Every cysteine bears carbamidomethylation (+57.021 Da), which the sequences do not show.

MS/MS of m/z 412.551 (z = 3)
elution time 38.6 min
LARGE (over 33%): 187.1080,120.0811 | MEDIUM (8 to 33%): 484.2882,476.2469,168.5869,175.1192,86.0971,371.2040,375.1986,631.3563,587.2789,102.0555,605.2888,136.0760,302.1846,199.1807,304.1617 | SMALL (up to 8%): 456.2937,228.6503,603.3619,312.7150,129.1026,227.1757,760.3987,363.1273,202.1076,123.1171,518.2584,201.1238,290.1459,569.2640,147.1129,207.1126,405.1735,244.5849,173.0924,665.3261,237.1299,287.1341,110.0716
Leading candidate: VRDLFETAER
ID confidence: 99%
Next best: -
Chemical formula: C53H86N16O18; Theoretical neutral mass: 1234.6306 Da; Share of listed intensity explained: 57%
Fragment ions: imm L/I at 86.0971, imm E at 102.0555, b2-NH3²⁺ at 120.0811, int TA at 173.0924, y1 at 175.1192, y2-NH3 at 287.1341, y2 at 304.1617, b3 at 371.2040, y3 at 375.1986, a4 at 456.2937, y4 at 476.2469, b4 at 484.2882, y5-H2O at 587.2789, a5 at 603.3619, y5 at 605.2888, b5 at 631.3563, b6 at 760.3987

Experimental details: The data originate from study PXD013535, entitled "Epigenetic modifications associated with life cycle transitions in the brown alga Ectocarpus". The sample was sourced from Ectocarpus siliculosus. Experimental condition: strain: Ec32; material: histones from isolated nuclei; extract: acid-extracted histones, SDS-PAGE gel band, protease digest. Peptides were produced with trypsin as the protease. The mass spectrometer used was Q Exactive HF-X, with HCD as the fragmentation method.